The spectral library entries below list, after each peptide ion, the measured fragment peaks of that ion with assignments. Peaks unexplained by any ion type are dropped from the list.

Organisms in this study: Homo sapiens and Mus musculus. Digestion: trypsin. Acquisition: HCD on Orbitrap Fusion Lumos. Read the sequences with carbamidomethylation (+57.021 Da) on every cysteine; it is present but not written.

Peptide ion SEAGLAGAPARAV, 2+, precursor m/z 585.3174
189.087	9	a2
199.072	1	b2-H2O
217.082	19	b2
242.150	6	AGL internal
270.109	3	b3-H2O
288.119	8	b3
313.187	4	AGLA internal
317.146	1	a4
327.130	9	b4-H2O
345.141	15	b4
345.225	1	y3
413.251	2	y9^2
430.230	13	a5
440.214	11	b5-H2O
458.225	8	b5
496.289	2	y5-NH3
501.267	4	a6
511.251	8	b6-H2O
513.315	45	y5
529.262	4	b6
568.273	3	b7-H2O
576.313	3	precursor-H2O^2
629.326	1	a8
639.310	3	b8-H2O
641.373	99	y7
657.321	2	b8
712.410	100	y8
825.494	14	y9
882.515	28	y10
953.552	21	y11
981.511	1	b11
How sure: 99%

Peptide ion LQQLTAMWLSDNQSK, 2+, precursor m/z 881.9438
147.113	5	y1
159.092	9	imm W
214.155	18	a2
224.140	4	b2-H2O
225.123	26	b2-NH3
234.145	13	y2
242.150	100	b2
243.109	3	NQ internal
257.125	18	QQ internal
325.187	17	QLT-H2O internal
342.214	4	a3
343.198	8	QLT internal
344.195	4	y3-H2O
345.177	5	y3-NH3
352.198	5	b3-H2O
353.182	18	b3-NH3
362.204	8	y3
370.209	81	b3
389.165	4	AMW internal
414.235	5	QLTA internal
445.168	4	SDNQ internal
455.297	5	a4
459.220	5	y4-NH3
471.257	4	QQLT internal
476.247	35	y4
483.293	15	b4
566.330	6	b5-H2O
584.341	7	b5
591.274	24	y5
637.367	8	b6-H2O
655.379	7	b6
660.297	4	y6-H2O
661.281	8	y6-NH3
678.306	84	y6
752.368	5	y13-H2O^2
774.369	6	y7-NH3
786.418	5	b7
791.389	62	y7
816.896	7	y14-NH3^2
959.458	4	y8-H2O
960.446	10	y8-NH3
972.499	4	b8
973.500	4	b8+i
977.468	79	y8
1091.489	6	y9-NH3
1108.509	55	y9
1161.540	4	y10-H2O
1179.546	51	y10
1180.548	60	y10+i
1262.583	4	y11-H2O
1263.577	9	y11-NH3
1280.593	75	y11
1281.595	97	y11+i
1376.663	7	y12-NH3
1393.676	31	y12
1394.679	49	y12+i
1504.716	20	y13-NH3
1505.712	24	y13-NH3+i
1521.734	20	y13
How sure: 99%

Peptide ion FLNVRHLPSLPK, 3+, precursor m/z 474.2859
147.113	10	y1
167.082	3	PS-H2O internal
185.092	4	PS internal
226.155	22	y2-H2O
227.139	3	y2-NH3
233.165	57	a2
244.166	98	y2
261.160	11	b2
271.171	25	y5^2
280.166	9	LPS-H2O internal
298.177	6	LPS internal
357.250	8	y3
370.222	19	NVR internal
375.204	3	b3
384.220	25	b6^2
440.762	19	b7^2
444.282	7	y4
489.289	4	b8^2
507.280	5	NVRH internal
523.325	3	y5-H2O
523.799	13	b9-H2O^2
523.833	5	y9^2
532.805	21	b9^2
541.335	72	y5
571.844	3	y10-H2O^2
572.337	7	y10-NH3^2
580.341	8	b10-H2O^2
580.849	100	y10^2
589.347	7	b10^2
628.880	3	y11-NH3^2
630.373	18	b5
637.392	58	y11^2
654.420	5	y6
739.437	6	a6
767.432	59	b6
791.478	3	y7
852.521	7	a7
880.515	24	b7
1064.602	3	b9
How sure: 99%